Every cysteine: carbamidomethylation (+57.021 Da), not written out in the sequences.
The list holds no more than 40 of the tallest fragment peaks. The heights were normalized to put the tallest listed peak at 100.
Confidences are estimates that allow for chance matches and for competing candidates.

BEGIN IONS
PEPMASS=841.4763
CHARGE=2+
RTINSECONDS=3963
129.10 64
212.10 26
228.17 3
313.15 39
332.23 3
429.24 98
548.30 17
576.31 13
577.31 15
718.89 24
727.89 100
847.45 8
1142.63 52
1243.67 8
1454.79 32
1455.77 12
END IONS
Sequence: VKPNTPVVAIDTDGKK
Conf.: 90%
Other contenders: none
Modified residues: none
Chemical formula: C74H128N20O24
Backbone bonds with an ion: 6 of 15
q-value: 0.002
Species: Pseudomonas putida
Precursor neutral mass: 1680.938 Da
Ion assignments:
* 129.10 = y1-H2O
* 212.10 = internal PN
* 228.17 = b2
* 313.15 = internal PNT
* 332.23 = y3
* 429.24 = y4-H2O
* 548.30 = y5
* 718.89 = y14-H2O++
* 727.89 = y14++
* 847.45 = y8
* 1142.63 = y11
* 1243.67 = y12
* 1454.79 = y14

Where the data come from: Biological source: Pseudomonas putida KT2440. Conditions of this sample: strain: PaW85 (KT2440 isogenic); material: whole cells; genotype: truA deletion; medium: M9 glucose + casamino acids; time: mid-log phase. For digestion, trypsin was used. The experiment used LTQ Orbitrap XL as its mass spectrometer.